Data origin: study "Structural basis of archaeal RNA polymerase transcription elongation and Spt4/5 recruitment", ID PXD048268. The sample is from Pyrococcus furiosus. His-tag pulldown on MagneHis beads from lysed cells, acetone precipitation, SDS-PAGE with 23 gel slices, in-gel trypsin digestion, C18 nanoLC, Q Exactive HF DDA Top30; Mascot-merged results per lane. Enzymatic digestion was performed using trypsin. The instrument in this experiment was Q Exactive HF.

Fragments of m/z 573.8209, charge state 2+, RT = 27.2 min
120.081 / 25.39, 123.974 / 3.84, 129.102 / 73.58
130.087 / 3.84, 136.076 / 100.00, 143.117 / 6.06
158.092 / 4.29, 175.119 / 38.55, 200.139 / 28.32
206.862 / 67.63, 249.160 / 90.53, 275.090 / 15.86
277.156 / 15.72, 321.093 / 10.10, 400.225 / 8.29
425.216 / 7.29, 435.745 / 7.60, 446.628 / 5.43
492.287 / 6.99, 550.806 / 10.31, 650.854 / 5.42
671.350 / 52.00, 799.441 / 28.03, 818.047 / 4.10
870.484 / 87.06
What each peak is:
120.081  imm. F
136.076  imm. Y
158.092  y1-NH3+
175.119  y1+
200.139  AK internal
249.160  a2+
277.156  b2+
400.225  y6++
425.216  y3+
435.745  y7++
492.287  y8++
671.350  y5+
799.441  y6+
870.484  y7+
Interpretation: YIAKVFSYR [high, 99%]
Chemical formula: C56H83N13O13 | Theoretical neutral mass: 1145.6233 Da | Error: +3.4 ppm | Backbone bonds with an ion: 6 of 8 | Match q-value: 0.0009 | From protein: DNA-directed RNA polymerase subunit beta (PF1564, Q8U0M3) | Protein positions: 187-195 | Species: Pyrococcus furiosus | Precursor neutral mass: 1145.627 Da